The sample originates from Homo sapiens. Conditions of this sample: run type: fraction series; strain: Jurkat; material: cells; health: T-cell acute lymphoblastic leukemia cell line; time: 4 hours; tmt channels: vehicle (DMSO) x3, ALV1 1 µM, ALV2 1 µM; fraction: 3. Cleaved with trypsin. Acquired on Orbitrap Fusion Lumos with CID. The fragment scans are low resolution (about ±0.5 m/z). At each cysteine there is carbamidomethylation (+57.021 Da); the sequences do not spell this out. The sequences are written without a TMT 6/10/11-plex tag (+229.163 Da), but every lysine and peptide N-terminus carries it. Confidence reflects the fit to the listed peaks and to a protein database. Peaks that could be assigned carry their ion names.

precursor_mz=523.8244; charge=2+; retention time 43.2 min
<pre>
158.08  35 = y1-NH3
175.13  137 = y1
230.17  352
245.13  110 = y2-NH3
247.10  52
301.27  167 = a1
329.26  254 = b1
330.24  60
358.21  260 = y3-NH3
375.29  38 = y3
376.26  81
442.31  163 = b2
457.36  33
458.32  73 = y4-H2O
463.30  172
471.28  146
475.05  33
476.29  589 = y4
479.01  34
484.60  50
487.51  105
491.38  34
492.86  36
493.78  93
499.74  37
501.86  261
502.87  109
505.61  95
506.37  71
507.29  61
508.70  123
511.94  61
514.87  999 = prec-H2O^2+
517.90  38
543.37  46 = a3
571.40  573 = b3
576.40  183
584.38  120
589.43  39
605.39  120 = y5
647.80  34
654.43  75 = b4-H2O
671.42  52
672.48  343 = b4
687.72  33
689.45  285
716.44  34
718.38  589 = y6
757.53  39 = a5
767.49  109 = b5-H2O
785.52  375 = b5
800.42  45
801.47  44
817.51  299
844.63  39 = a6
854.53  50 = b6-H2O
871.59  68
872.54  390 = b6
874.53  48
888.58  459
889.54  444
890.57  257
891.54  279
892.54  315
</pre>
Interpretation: VIETLSR
ID confidence: almost certain
Molecular formula: C43[13C]4H84N11[15N]O14
Calculated mass: 1045.6334 Da
Mass error: +0.8 ppm
Observed mass: 1045.634 Da